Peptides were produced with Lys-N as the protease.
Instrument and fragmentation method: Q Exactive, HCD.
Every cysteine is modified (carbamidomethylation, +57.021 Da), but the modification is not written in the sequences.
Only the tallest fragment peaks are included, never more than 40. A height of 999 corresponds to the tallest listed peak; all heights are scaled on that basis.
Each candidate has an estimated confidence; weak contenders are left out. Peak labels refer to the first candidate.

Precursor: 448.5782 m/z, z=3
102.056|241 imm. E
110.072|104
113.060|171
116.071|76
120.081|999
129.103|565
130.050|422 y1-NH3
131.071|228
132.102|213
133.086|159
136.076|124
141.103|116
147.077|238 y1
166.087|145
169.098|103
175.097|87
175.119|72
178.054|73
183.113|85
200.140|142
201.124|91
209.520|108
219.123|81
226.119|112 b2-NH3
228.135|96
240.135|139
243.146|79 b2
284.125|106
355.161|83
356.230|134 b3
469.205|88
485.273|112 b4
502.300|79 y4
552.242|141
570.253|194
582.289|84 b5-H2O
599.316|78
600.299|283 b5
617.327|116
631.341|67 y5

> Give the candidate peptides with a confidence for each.
KNIEDLEKNLQ, confident

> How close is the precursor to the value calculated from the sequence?
Calc. m/z 448.5770, error +2.6 ppm.

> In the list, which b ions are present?
b2, b3, b4 and b5.